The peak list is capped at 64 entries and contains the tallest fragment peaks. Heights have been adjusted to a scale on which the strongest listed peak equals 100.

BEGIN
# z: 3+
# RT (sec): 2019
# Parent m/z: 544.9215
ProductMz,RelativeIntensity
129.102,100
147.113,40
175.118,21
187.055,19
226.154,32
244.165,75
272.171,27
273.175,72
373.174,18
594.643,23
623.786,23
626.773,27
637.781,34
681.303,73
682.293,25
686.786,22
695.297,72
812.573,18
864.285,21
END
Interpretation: DFRDFDRGENHPK 90%
Modifications: none; Calculated monoisotopic mass: 1631.7441 Da; Matched intensity: 59%; Cleavages seen: 4 of 12; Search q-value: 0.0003; Source protein: 2,3-bisphosphoglycerate-independent phosphoglycerate mutase (gpmI, A0ABN3ZDW6); Location: 276-288; Organism: Bacillus atrophaeus; Measured neutral mass: 1631.743 Da; Order not fixed by the main ion series: D1-F5, D6-N10
Marked peaks:
mz,ion
129.10,y1-H2O
244.17,y2
681.30,b5
695.30,b11²⁺
147.11,y1
226.15,y2-H2O
626.77,b10²⁺
686.79,b11-NH3²⁺

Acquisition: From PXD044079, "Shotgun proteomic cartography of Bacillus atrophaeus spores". The sample comes from Bacillus atrophaeus ATCC 9372. Proteolysis was carried out with trypsin. Run on Q Exactive HF.